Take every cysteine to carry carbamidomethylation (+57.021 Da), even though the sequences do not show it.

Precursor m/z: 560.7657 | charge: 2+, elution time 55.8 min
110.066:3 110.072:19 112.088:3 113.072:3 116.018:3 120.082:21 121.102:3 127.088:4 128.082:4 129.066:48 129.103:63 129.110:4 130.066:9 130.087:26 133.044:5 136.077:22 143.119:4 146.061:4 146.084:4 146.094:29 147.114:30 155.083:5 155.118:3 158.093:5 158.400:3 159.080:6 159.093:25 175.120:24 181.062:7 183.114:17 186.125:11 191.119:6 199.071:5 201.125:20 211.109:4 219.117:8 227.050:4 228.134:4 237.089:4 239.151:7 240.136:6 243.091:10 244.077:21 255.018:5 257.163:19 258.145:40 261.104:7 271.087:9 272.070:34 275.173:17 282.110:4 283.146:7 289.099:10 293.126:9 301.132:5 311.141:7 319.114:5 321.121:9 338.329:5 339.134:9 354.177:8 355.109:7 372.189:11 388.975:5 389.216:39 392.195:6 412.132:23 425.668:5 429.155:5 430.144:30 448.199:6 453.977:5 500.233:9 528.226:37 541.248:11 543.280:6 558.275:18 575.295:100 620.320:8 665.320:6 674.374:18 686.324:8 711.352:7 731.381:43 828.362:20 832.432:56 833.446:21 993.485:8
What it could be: {"QCTGVWNQK": "99%"}
Monoisotopic mass: 1119.5131 Da | Precursor error: +3.3 ppm | Matched intensity: 54% | Bond coverage: 7 of 8 | Protein match: E3 ubiquitin-protein transferase RMND5A (RMND5A, Q9H871) | Protein positions: 307-315 | Species: Homo sapiens | Residues the ladder does not order: Q1-C2
What each peak is:
y1-18 129.10
y1-17 130.09
C(cam) immonium 133.04
y1 147.11
W immonium 159.09
y2-18 257.16
y2-17 258.15
a2 261.10
b2-18 271.09
b2-17 272.07
y2 275.17
b2 289.10
internal-WN 301.13
y3-17 372.19
y3 389.22
b4-18 429.16
b4-17 430.14
b5-18 528.23
y4-17 558.28
y4 575.30
y5 674.37
y6 731.38
b7-18 828.36
y7 832.43

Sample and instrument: The sample was prepared from Homo sapiens. The digestion used trypsin. Tandem mass spectra were obtained by HCD.